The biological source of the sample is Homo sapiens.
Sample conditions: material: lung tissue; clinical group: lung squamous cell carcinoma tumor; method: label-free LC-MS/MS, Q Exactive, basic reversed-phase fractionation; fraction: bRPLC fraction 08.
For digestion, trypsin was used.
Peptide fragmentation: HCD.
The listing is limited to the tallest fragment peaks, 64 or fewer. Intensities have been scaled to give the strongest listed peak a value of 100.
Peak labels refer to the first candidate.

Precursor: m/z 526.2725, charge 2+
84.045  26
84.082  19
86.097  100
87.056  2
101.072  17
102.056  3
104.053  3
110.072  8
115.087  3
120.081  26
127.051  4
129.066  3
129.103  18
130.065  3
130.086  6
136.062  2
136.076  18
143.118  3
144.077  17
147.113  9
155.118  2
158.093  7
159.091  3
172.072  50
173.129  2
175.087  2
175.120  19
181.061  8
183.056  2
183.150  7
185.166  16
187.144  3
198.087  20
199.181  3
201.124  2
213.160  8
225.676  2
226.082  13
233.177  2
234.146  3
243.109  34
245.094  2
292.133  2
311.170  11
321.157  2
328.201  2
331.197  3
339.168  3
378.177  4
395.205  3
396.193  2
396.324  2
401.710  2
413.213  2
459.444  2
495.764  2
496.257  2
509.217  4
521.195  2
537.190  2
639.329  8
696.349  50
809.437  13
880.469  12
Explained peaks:
* 84.045 = Q-NH3 immonium
* 86.097 = L/I immonium
* 101.072 = Q immonium
* 104.053 = M immonium
* 136.076 = Y immonium
* 144.077 = a1+
* 158.093 = y1-NH3+
* 172.072 = b1+
* 175.120 = y1+
* 226.082 = b2-NH3+
* 243.109 = b2+
* 321.157 = y2-NH3+
* 328.201 = a3+
* 339.168 = b3-NH3+
* 378.177 = y3-NH3+
* 395.205 = y3+
* 396.193 = b4-NH3+
* 413.213 = b4+
* 509.217 = y4-NH3+
* 639.329 = y5+
* 696.349 = y6+
* 809.437 = y7+
* 880.469 = y8+
Putative peptide: [+43.0058]-QAIGLMGYR
Confidence in the match: confident
PTMs: carbamylation on the N-terminus
Elemental formula: C45H74N14O13S
Calculated mass: 1050.5280 Da
Bonds covered: 6 of 8
Source protein: Grancalcin (GCA, P28676)
Order taken from the database: L5-M6, G7-Y8